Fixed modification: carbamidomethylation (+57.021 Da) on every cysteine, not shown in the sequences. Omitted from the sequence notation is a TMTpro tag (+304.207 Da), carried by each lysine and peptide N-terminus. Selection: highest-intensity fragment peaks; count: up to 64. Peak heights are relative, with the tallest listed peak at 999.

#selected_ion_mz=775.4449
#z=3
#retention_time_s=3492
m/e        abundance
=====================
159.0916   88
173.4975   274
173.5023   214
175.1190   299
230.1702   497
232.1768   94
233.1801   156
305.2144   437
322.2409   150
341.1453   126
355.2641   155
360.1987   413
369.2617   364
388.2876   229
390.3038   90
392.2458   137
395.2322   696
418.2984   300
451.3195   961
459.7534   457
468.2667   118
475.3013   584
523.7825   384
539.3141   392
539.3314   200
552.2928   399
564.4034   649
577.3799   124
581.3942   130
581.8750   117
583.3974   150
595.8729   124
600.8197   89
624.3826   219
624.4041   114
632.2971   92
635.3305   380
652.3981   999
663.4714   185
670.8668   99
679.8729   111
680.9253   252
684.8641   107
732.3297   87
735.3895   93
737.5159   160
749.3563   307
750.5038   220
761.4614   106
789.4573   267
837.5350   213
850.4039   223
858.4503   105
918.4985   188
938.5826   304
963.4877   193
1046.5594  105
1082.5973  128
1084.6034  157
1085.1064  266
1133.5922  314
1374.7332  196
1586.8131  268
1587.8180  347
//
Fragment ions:
451.3195 y1
564.4034 y2
663.4714 y3
750.5038 y4
837.5350 y5
938.5826 y6
392.2458 b1
539.3141 b2
652.3981 b3
789.4573 b4
395.2322 b4^2
918.4985 b5
459.7534 b5^2
1046.5594 b6
523.7825 b6^2
552.2928 b7^2
600.8197 b8^2
635.3305 b9-H2O^2
684.8641 b10-H2O^2
735.3895 b11-H2O^2
624.4041 a3
761.4614 a4
305.2144 whole tag
Candidate sequences:
  SFIHEQGPSVTSSVIK [0.90]
PTMs: only the fixed ones
Molecular formula: C92[13C]14H172N22[15N]4O31
Calculated monoisotopic mass: 2323.3033 Da
Precursor mass error: +4.1 ppm
Intensity explained: 48%
Backbone bonds with an ion: 14 of 15
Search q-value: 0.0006
Protein's organism: Rattus norvegicus
Residues the ladder does not order: S9-V10

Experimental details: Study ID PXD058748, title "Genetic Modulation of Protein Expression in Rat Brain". Sampled organism(s): Rattus norvegicus. The sample: material: whole brain. Proteolytic enzyme: trypsin. MS2 spectra: HCD, acquired on Orbitrap Fusion.